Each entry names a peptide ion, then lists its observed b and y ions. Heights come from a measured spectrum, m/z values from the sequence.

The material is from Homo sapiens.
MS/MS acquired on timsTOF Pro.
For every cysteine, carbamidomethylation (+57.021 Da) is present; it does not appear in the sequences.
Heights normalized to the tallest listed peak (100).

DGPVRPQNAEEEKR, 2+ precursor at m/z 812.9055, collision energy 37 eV
'303.214' '100' y2; '432.257' '51' y3; '525.278' '12' b5; '561.299' '54' y4; '750.389' '54' b7
'761.379' '76' y6; '875.422' '12' y7; '1100.533' '61' y9; '1193.555' '53' b11; '1322.597' '14' b12
'1450.692' '26' b13

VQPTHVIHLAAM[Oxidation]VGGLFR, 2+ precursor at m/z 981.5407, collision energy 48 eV
'228.134' '53' b2; '322.187' '89' y2; '325.187' '24' b3; '549.314' '23' y5; '563.294' '65' b5
'648.383' '51' y6; '662.362' '100' b6; '775.446' '25' b7; '795.418' '34' y7; '866.455' '28' y8
'937.492' '48' y9; '1025.589' '43' b9; '1050.576' '10' y10; '1167.663' '46' b11; '1187.635' '22' y11
'1300.719' '52' y12

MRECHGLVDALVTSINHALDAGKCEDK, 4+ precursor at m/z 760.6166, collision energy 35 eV
'357.644' '26' b5++; '386.155' '81' b6++; '391.182' '29' y3; '417.191' '25' b3; '442.697' '78' b7++
'492.231' '74' b8++; '549.745' '100' b9++; '551.213' '37' y4; '553.761' '13' y10++; '577.222' '24' b4
'585.263' '67' b10++; '622.290' '23' y11++; '641.805' '51' b11++; '679.308' '21' y5; '679.312' '18' y12++
'691.339' '9' b12++; '714.281' '10' b5; '735.854' '5' y13++; '736.329' '24' y6; '741.863' '30' b13++
'771.302' '23' b6; '779.370' '30' y14++; '807.367' '10' y7; '829.894' '47' y15++; '879.428' '26' y16++
'884.387' '5' b7; '898.943' '26' b16++; '922.393' '25' y8; '935.970' '22' y17++; '971.489' '26' y18++
'1029.002' '21' y19++; '1035.478' '25' y9; '1078.536' '26' y20++; '1106.515' '5' y10; '1117.046' '26' b20++
'1152.565' '18' b21++; '1163.589' '33' y22++; '1169.519' '6' b10; '1243.574' '4' y11; '1282.603' '16' b11
'1357.616' '4' y12

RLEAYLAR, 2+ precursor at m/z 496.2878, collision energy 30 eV
'246.156' '43' y2; '270.192' '25' b2; '359.240' '37' y3; '399.235' '94' b3; '470.272' '53' b4
'522.303' '57' y4; '593.341' '83' y5; '633.336' '100' b5; '722.383' '76' y6; '746.420' '37' b6
'817.457' '72' b7; '835.467' '39' y7

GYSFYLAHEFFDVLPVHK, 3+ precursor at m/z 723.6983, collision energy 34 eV
'221.092' '58' b2; '284.172' '28' y2; '455.193' '12' b4; '480.293' '100' y4; '593.377' '28' y5
'608.277' '29' b10++; '615.830' '11' y10++; '684.359' '11' y11++; '692.445' '32' y6; '719.878' '33' y12++
'739.325' '53' b12++; '776.420' '70' y13++; '807.472' '12' y7; '857.951' '80' y14++; '931.485' '38' y15++
'954.541' '45' y8; '975.001' '60' y16++; '1011.991' '41' b17++; '1101.609' '11' y9

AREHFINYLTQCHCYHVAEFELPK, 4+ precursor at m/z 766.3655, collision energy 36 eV
'244.166' '52' y2; '321.161' '61' b5++; '357.188' '23' b3; '357.250' '39' y3; '377.703' '17' b6++
'434.725' '88' b7++; '486.292' '25' y4; '494.247' '100' b4; '516.257' '70' b8++; '572.799' '26' b9++
'616.819' '35' y10++; '623.322' '24' b10++; '633.361' '39' y5; '641.315' '72' b5; '687.352' '32' b11++
'696.834' '29' y11++; '754.399' '8' b6; '762.403' '7' y6; '765.364' '41' y12++; '767.367' '77' b12++
'833.440' '32' y7; '868.442' '45' b7; '909.409' '45' y14++; '915.912' '16' b14++; '932.509' '16' y8
'959.932' '41' y15++; '997.443' '43' b15++; '1016.474' '23' y16++; '1031.506' '49' b8; '1065.973' '19' b16++
'1069.568' '22' y9; '1098.006' '38' y17++; '1144.590' '21' b9; '1151.026' '30' b18++; '1155.028' '6' y18++
'1211.570' '29' y19++; '1245.637' '28' b10; '1285.104' '18' y20++; '1289.081' '29' b20++; '1353.602' '13' b21++
'1410.145' '6' b22++; '1670.786' '13' b13

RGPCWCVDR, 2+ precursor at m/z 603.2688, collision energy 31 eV
'389.214' '41' y3; '471.213' '53' b4; '549.245' '46' y4; '657.293' '77' b5; '735.324' '37' y5
'817.323' '51' b6; '895.355' '24' y6; '916.392' '25' b7; '992.408' '46' y7; '1031.419' '66' b8
'1049.429' '100' y8

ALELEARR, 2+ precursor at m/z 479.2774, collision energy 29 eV
'314.171' '39' b3; '331.220' '70' y2; '402.257' '85' y3; '427.255' '40' b4; '531.300' '67' y4
'556.298' '27' b5; '627.335' '72' b6; '773.426' '100' y6; '783.436' '43' b7; '886.510' '40' y7

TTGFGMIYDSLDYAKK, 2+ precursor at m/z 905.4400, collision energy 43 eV
'203.103' '25' b2; '260.124' '41' b3; '346.245' '55' y3; '407.193' '57' b4; '464.214' '40' b5
'509.308' '82' y4; '595.254' '62' b6; '624.335' '60' y5; '708.339' '50' b7; '737.419' '11' y6
'824.451' '100' y7; '939.478' '40' y8; '1102.542' '41' y9; '1215.626' '52' y10; '1301.572' '51' b12
'1346.666' '35' y11; '1403.688' '12' y12

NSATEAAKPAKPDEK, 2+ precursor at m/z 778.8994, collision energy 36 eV
'276.155' '59' y2; '391.182' '100' y3; '488.235' '68' y4; '616.330' '59' y5; '645.284' '35' b7
'687.367' '55' y6; '773.379' '17' b8; '784.420' '27' y7; '870.432' '17' b9; '983.552' '26' y9
'1183.632' '14' y11; '1281.643' '33' b13

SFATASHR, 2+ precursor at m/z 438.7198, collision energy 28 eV
'235.108' '6' b2; '306.145' '16' b3; '312.178' '12' y2; '399.210' '18' y3; '407.193' '6' b4
'470.247' '31' y4; '478.230' '16' b5; '571.295' '42' y5; '642.332' '100' y6; '789.400' '6' y7

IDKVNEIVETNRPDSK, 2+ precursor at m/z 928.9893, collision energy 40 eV
'234.145' '23' y2; '357.213' '74' b3; '446.225' '45' y4; '456.282' '100' b4; '570.325' '81' b5
'602.326' '10' y5; '699.367' '23' b6; '716.369' '43' y6; '812.451' '46' b7; '817.416' '51' y7
'911.520' '45' b8; '946.459' '22' y8; '1040.562' '30' b9; '1045.527' '51' y9; '1158.611' '23' y10
'1401.697' '34' y12; '1500.765' '11' y13

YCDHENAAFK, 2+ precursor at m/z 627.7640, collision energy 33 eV
'294.181' '68' y2; '324.101' '12' b2; '365.218' '63' y3; '436.255' '65' y4; '439.128' '57' b3
'550.298' '57' y5; '576.187' '51' b4; '679.341' '100' y6; '705.230' '55' b5; '816.400' '41' y7
'819.273' '40' b6; '890.310' '48' b7; '931.427' '46' y8; '961.347' '79' b8; '1091.458' '22' y9
'1108.415' '21' b9

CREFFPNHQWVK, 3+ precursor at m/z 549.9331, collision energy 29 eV
'297.129' '100' b4++; '349.193' '58' y5++; '432.261' '8' y3; '446.182' '61' b3; '454.741' '37' y7++
'544.740' '9' b8++; '560.319' '63' y4; '593.250' '74' b4; '608.769' '69' b9++; '666.330' '30' y10++
'697.378' '45' y5; '701.809' '25' b10++; '740.318' '57' b5; '751.343' '49' b11++; '811.421' '28' y6
'908.474' '31' y7; '951.414' '21' b7; '1088.473' '8' b8